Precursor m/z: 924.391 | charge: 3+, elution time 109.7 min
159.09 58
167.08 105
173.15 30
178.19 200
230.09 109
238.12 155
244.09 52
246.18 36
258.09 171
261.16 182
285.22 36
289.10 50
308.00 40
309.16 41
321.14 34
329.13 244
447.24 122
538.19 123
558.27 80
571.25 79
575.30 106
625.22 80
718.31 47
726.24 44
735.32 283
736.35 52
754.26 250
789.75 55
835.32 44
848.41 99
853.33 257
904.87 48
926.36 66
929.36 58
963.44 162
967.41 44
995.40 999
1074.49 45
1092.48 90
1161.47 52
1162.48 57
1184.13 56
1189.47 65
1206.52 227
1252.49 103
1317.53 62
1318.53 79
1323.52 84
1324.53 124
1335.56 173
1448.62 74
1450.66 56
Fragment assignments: 261.16 = y2 +NK | 447.24 = y3 +W | 575.30 = y4 +Q | 735.32 = y5 +C(+57.02) | 848.41 = y6 +I | 963.44 = y7 +D | 1092.48 = y8 +E | 1206.52 = y9 +N | 1335.56 = y10 +E | 538.19 = b4 | 625.22 = b5 +S | 754.26 = b6 +E | 853.33 = b7 +V | 995.40 = b9 +AA | 1252.49 = b11 +PC(+57.02) | 1323.52 = b12 +A | 904.87 = b16^2 | 558.27 = y4-17 | 1318.53 = y10-17 | 835.32 = b7-18 | 967.41 = a9 | 230.09 = internal-PC(+57.02)-28 | 244.09 = internal-EN | 258.09 = internal-PC(+57.02) | 289.10 = internal-C(+57.02)Q | 329.13 = internal-APC(+57.02) | 571.25 = internal-PC(+57.02)ALE | 159.09 = imm(W) | 1324.53 = b12 M+1
Sequence: C(+39.99)WAHSEVAAPC(+57.02)ALENEDIC(+57.02)QWNK
Est. probability: 0.70
Also possible: another sequence or form (prob. 0.30)

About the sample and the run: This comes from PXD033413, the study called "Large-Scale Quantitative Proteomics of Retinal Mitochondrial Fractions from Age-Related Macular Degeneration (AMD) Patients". The origin of the sample is Homo sapiens. Recorded for this sample: material: retinal pigment epithelium, organelle-enriched fraction; clinical group: early AMD (Minnesota Grading System stage 2). Proteins were cut into peptides with trypsin. Recorded on Orbitrap Fusion Lumos.